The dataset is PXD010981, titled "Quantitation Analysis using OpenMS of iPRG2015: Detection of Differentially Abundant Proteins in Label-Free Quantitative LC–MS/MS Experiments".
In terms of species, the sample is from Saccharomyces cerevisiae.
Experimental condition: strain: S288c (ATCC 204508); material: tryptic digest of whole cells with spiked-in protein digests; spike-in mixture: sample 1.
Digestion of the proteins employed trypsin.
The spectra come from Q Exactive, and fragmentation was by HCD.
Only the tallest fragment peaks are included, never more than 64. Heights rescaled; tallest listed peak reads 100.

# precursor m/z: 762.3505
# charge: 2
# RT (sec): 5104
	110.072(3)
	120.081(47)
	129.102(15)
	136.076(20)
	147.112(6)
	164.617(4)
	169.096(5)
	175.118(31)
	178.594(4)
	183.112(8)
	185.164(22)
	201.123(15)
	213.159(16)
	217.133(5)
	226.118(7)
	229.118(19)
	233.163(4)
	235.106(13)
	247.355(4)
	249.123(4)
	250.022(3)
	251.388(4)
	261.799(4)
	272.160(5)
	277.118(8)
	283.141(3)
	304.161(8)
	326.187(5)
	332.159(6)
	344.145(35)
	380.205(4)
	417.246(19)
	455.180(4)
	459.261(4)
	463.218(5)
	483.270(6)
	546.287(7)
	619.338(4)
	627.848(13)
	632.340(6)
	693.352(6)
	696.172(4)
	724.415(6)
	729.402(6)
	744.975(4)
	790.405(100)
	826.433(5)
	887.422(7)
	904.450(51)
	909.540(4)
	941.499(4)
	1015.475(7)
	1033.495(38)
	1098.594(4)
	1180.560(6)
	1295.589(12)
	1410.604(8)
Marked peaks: y1 +R = 175.12 | y2 +E = 304.16 | y3 +I = 417.25 | y4 +E = 546.29 | y5 +F = 693.35 | y6 +P = 790.41 | y7 +N = 904.45 | y8 +E = 1033.50 | y9 +F = 1180.56 | y10 +D = 1295.59 | y11 +D = 1410.60 | b2 +LD = 229.12 | b3 +D = 344.15 | y7-17 = 887.42 | y8-18 = 1015.48 | a2 = 201.12 | FE-28 internal = 249.12 | FE internal = 277.12 | immonium F = 120.08
Peptide candidates:
  LDDFENPFEIER [high]
Elemental formula: C68H98N16O24
Monoisotopic mass: 1522.6940 Da
Error: -4.9 ppm
Intensity explained: 63%
Precursor neutral mass: 1522.686 Da